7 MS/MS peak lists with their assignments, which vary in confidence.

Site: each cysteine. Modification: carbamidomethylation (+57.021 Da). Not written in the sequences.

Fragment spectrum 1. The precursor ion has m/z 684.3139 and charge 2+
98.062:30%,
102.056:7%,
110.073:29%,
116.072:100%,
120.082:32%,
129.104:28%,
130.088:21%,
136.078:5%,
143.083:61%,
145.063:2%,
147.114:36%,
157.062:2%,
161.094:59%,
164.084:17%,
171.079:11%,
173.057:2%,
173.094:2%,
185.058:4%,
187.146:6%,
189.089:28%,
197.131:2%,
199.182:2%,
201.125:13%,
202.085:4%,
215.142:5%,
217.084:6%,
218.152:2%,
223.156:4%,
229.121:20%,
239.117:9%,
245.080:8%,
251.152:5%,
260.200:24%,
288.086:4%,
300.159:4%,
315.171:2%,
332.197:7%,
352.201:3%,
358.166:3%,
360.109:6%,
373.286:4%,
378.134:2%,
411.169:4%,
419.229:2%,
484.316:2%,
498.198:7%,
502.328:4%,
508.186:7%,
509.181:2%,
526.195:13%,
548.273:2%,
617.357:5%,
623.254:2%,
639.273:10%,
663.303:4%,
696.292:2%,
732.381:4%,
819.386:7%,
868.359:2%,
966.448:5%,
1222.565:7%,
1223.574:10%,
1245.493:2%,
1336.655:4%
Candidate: N[Deamidated]KDNYDN[Deamidated]ELLK
Estimated probability: 65%
Next best: NKDN[Deamidated]YDN[Deamidated]ELLK (prob. 30%); NKDNYDN[Deamidated]ELLK via the M+1 peak (prob. 5%)
Annotation, taking the likeliest candidate:
102.06	immonium E
129.10	y1-H2O
130.09	y1-NH3
136.08	immonium Y
147.11	y1
260.20	y2
373.29	y3
484.32	y4-H2O
498.20	b8 2+
502.33	y4
617.36	y5
732.38	y6

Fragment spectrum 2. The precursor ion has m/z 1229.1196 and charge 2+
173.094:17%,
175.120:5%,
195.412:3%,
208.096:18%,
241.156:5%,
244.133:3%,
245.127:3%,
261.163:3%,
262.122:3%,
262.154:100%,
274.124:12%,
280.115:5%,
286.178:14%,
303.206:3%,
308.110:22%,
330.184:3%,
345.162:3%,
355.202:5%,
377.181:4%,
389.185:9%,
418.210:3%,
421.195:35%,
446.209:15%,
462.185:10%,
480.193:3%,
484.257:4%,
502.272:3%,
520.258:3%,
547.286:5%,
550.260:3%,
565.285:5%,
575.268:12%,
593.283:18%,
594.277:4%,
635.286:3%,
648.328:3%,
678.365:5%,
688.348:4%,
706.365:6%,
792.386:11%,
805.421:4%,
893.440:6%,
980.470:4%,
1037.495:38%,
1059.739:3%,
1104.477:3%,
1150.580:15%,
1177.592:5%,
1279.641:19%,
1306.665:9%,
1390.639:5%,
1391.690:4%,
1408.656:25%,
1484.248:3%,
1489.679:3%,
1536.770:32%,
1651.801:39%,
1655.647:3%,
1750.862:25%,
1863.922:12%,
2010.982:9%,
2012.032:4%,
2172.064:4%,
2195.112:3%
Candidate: TAICFLVDKEEIGSTGSTGLDSR via the M+1 peak
Estimated probability: 99%
Theoretical neutral mass: 2455.1901 Da
Annotation:
173.09	b2
175.12	y1
244.13	internal DK
245.13	y2-NH3
261.16	internal FL
262.15	y2
274.12	internal IC
280.12	internal CF-CO
286.18	b3
308.11	internal CF
345.16	internal AIC
377.18	y3
418.21	a4
421.20	internal ICF
446.21	b4
520.26	internal CFLV
547.29	y5
565.29	a5
575.27	b5-H2O
593.28	b5
594.28	b5 iso1
648.33	y6
678.37	a6
688.35	b6-H2O
706.37	b6
792.39	y8
805.42	b7
893.44	y9
980.47	y10
1037.50	y11
1150.58	y12
1177.59	b10
1279.64	y13
1306.67	b11
1390.64	y14-H2O
1408.66	y14
1536.77	y15
1651.80	y16
1750.86	y17
1863.92	y18
2010.98	y19
2195.11	b21

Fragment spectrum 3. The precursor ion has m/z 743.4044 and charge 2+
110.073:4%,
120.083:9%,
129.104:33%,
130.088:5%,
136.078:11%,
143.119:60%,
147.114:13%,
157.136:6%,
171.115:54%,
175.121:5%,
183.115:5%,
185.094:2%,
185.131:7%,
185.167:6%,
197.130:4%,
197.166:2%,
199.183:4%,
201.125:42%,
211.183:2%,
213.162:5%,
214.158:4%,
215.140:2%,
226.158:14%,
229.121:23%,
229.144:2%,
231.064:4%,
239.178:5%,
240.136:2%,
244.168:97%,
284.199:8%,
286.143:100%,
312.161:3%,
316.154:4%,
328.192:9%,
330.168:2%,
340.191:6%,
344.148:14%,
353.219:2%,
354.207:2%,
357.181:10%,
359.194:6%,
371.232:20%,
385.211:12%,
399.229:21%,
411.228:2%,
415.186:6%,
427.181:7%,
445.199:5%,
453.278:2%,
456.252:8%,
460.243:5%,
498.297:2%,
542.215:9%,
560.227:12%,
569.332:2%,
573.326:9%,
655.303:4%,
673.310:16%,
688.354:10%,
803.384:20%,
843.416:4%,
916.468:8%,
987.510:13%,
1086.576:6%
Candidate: GIDIVAIN[Deamidated]DLTDPK via the M+1 peak
Estimated probability: 99%
Theoretical neutral mass: 1483.7770 Da
Annotation:
129.10	y1-H2O
130.09	y1-NH3
143.12	a2
147.11	y1
157.14	internal AI-CO
171.12	b2
185.13	internal AI
185.17	internal IV-CO
197.13	internal LT-H2O
201.13	internal ID-CO
213.16	internal IV
215.14	internal LT
226.16	y2-H2O
229.12	internal ID
231.06	internal N[Deamidated]D
244.17	y2
284.20	internal IVA
286.14	b3
312.16	internal DLT-H2O
328.19	internal DIV
330.17	internal DLT
344.15	internal IN[Deamidated]D
359.19	y3
371.23	a4
399.23	b4
415.19	internal AIN[Deamidated]D
445.20	internal N[Deamidated]DLT
460.24	y4
498.30	b5
569.33	b6
573.33	y5
688.35	y6
803.38	y7
916.47	y8
987.51	y9
1086.58	y10

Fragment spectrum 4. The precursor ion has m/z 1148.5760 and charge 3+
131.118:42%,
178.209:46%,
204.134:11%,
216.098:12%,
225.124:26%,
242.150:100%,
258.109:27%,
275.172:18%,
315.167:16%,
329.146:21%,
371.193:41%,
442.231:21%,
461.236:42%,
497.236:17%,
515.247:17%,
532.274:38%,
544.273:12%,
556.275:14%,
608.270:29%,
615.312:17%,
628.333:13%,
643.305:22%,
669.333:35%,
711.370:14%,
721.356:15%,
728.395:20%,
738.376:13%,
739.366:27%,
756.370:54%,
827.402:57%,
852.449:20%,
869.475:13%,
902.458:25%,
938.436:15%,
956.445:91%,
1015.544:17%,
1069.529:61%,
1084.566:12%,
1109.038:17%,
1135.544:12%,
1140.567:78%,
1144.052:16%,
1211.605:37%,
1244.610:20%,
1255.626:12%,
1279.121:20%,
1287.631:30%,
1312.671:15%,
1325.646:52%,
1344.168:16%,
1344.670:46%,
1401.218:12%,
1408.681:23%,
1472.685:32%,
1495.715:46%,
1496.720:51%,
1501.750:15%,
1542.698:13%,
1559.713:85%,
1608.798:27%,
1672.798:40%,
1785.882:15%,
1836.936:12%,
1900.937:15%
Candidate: LQEANSLISSIASQTNLLSM[Oxidation]NAAIEASHAGEAGK via the M+1 peak
Estimated probability: 60%
Next best: LQEANSLISSIASQTN[Deamidated]LLSM[Oxidation]NAAIEASHAGEAGK (prob. 20%); LQEANSLISSIASQ[Deamidated]TNLLSM[Oxidation]NAAIEASHAGEAGK (prob. 5%)
Annotation, taking the likeliest candidate:
204.13	y2
216.10	internal SQ
225.12	b2-NH3
242.15	b2
258.11	internal QE
275.17	y3
315.17	internal NSL
329.15	internal QEA
371.19	b3
442.23	b4
461.24	y5
515.25	y6-NH3
532.27	y6
556.28	b5
615.31	a6
643.31	b6
669.33	y7
738.38	b7-H2O
739.37	b7-NH3
827.40	y9
852.45	b8-NH3
869.48	b8
938.44	y10-H2O
956.45	y10
1069.53	y11
1135.54	y23-NH3 2+
1140.57	y12
1144.05	y23 2+
1211.61	y13
1255.63	y26-CH4SO 2+
1279.12	y26-NH3 2+
1287.63	y26 2+
1325.65	y14
1344.17	y27 2+
1344.67	y27 2+ iso1
1408.68	y15-CH4SO
1472.69	y15
1495.72	y16-CH4SO
1496.72	y16-CH4SO iso1
1542.70	y16-NH3
1559.71	y16
1608.80	y17-CH4SO
1672.80	y17
1785.88	y18

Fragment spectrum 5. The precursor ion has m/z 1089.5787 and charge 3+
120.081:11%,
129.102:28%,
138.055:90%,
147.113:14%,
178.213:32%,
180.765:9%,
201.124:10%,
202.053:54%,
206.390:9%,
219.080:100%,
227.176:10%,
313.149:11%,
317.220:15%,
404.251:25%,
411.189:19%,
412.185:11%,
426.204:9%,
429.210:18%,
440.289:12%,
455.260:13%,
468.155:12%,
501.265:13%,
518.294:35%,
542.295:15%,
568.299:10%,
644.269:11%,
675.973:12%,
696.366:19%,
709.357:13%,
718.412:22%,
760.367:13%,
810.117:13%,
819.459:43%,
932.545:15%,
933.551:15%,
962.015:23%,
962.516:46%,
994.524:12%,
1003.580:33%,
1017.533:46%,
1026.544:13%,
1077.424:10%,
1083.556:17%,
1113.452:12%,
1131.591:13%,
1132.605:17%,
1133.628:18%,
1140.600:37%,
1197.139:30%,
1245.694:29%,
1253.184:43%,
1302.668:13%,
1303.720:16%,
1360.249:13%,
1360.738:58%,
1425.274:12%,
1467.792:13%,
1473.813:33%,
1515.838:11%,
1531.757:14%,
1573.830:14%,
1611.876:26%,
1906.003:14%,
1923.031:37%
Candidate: AM[Oxidation]LSGANVLILDQPTNHLDLEAITSLNSGLK via the M+2 peak
Estimated probability: 95%
Theoretical neutral mass: 3263.7071 Da
Annotation:
129.10	y1-H2O
147.11	y1
201.12	internal LS
219.08	b2
227.18	internal LI
313.15	internal PTN
317.22	y3
404.25	y4
440.29	internal NVLI
501.27	y5-NH3
518.29	y5
644.27	b7-NH3
696.37	b8-CH4SO
718.41	y7
760.37	b8
819.46	y8
932.55	y9
933.55	y9 iso1
962.02	y18 2+
962.52	y18 2+ iso1
1003.58	y10
1017.53	y19-NH3 2+
1083.56	y20 2+
1245.69	y12
1253.18	y23 2+
1360.74	y13
1473.81	y14
1906.00	y18-NH3
1923.03	y18

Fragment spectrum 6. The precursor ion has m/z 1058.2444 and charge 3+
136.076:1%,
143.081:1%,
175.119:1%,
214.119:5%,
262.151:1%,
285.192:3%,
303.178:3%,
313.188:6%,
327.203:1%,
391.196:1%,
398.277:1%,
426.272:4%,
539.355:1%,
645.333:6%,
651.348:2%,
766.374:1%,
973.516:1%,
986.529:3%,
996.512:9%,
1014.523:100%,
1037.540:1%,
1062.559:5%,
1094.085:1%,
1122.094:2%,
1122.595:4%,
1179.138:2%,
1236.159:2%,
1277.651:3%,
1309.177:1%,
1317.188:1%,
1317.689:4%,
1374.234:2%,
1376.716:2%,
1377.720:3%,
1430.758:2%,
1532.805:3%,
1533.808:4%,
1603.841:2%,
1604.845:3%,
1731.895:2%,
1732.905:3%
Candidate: AAAVIIYNIGLQN[Deamidated]VQAGVVSQPAKDFLESR
Estimated probability: 55%
Next best: AAAVIIYNIGLQNVQ[Deamidated]AGVVSQPAKDFLESR (prob. 30%); none of these (prob. 15%)
The doubt is over which residue is modified.
Annotation, taking the likeliest candidate:
136.08	immonium Y
143.08	b2
175.12	y1
214.12	b3
262.15	y2
285.19	a4
313.19	b4
327.20	internal AGVV
391.20	y3
398.28	a5
426.27	b5
539.36	b6
651.35	y5
766.37	y6
973.52	y18 2+
1037.54	y19 2+
1062.56	y9
1094.09	y20 2+
1122.60	y21 2+
1179.14	y22 2+
1236.16	y23 2+
1277.65	y11
1309.18	y24-NH3 2+
1317.69	y24 2+
1374.23	y25 2+
1376.72	y12
1377.72	y12 iso1
1430.76	y26 2+
1532.81	y14
1533.81	y14 iso1
1603.84	y15
1604.85	y15 iso1
1731.90	y16
1732.91	y16 iso1

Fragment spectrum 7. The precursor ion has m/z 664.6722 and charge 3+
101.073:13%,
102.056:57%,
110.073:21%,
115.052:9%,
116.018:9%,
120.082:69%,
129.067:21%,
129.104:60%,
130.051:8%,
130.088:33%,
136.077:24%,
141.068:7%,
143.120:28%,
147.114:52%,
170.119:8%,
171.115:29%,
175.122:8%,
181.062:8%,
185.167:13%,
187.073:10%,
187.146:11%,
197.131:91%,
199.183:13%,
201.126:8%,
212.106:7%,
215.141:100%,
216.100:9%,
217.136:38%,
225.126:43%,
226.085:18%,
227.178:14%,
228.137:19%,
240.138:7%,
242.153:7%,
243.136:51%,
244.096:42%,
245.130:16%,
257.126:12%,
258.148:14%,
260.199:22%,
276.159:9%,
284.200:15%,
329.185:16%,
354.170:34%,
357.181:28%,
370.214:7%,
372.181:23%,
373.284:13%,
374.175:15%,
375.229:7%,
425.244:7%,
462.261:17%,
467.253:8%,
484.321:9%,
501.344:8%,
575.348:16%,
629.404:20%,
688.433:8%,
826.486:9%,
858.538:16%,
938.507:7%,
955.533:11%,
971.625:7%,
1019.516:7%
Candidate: EIELENPFENM[Oxidation]GAQLLK via the M+1 peak
Estimated probability: 85%
Next best: EIELEN[Deamidated]PFENM[Oxidation]GAQLLK (prob. 10%)
The 1 Da shift has two readings: isotope or deamidation.
Theoretical neutral mass: 1989.9717 Da
Annotation, taking the likeliest candidate:
101.07	immonium Q
102.06	a1
120.08	immonium F
129.07	internal GA
129.10	y1-H2O
130.09	y1-NH3
147.11	y1
187.15	y3 2+
199.18	internal LL-CO
212.11	internal NP
215.14	a2
216.10	internal EN-CO
217.14	internal PF-CO
225.13	b2-H2O
226.09	internal EN-H2O
227.18	internal LL
242.15	internal QL
243.14	b2
244.10	internal EN
245.13	internal PF
257.13	internal GAQ
260.20	y2
354.17	b3-H2O
357.18	internal LEN
370.21	internal GAQL
372.18	b3
373.28	y3
374.18	internal PFE
467.25	b4-H2O
484.32	y4-NH3
501.34	y4
629.40	y6
826.49	y8-CH4SO
955.53	y9-CH4SO

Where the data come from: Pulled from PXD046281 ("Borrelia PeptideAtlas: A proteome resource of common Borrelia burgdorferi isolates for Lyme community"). Sample organism: Borreliella burgdorferi. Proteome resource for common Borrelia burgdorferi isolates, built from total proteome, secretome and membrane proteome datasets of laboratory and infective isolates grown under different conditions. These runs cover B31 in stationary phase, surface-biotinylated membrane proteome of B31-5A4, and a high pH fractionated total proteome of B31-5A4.